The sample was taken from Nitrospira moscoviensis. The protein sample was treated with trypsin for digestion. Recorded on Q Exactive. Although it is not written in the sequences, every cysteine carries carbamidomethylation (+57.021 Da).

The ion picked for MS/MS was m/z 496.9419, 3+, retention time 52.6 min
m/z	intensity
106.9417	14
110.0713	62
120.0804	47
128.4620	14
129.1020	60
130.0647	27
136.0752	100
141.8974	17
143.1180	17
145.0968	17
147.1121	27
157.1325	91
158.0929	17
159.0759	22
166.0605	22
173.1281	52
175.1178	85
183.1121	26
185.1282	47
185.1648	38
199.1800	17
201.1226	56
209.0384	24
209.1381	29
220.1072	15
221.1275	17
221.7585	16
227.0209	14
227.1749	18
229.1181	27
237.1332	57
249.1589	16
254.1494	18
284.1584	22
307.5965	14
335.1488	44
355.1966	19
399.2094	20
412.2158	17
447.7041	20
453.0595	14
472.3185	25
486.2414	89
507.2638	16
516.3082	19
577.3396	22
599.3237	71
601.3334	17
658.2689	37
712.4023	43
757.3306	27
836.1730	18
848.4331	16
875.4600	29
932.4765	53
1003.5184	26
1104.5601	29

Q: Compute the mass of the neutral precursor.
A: With 1.00728 as the proton mass, (m/z − 1.00728) × 3 = 1487.804 Da.

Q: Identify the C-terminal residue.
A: Arginine, written R.

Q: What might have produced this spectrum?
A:
- IASLTAGYLISSHR (prob. 0.99)

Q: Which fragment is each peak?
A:
imm(H): 110.0713
imm(Y): 136.0752
a2: 157.1325
y1-NH3: 158.0929
internal AS: 159.0759
internal SL-CO: 173.1281
y1: 175.1178
internal SL-H2O: 183.1121
b2: 185.1282
internal LI-CO: 199.1800
internal SL: 201.1226
internal LI: 227.1749
b3-H2O: 254.1494
y3: 399.2094
y4: 486.2414
y5: 599.3237
y6: 712.4023
y7: 875.4600
y8: 932.4765
y9: 1003.5184
y10: 1104.5601

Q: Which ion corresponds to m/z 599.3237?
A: m/z 599.3237 = y5; the last 5 residues (ISSHR), charge 1+.

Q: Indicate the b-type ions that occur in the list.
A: b2.

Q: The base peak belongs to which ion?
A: For m/z 136.0752, the assignment is imm(Y): the immonium ion of tyrosine.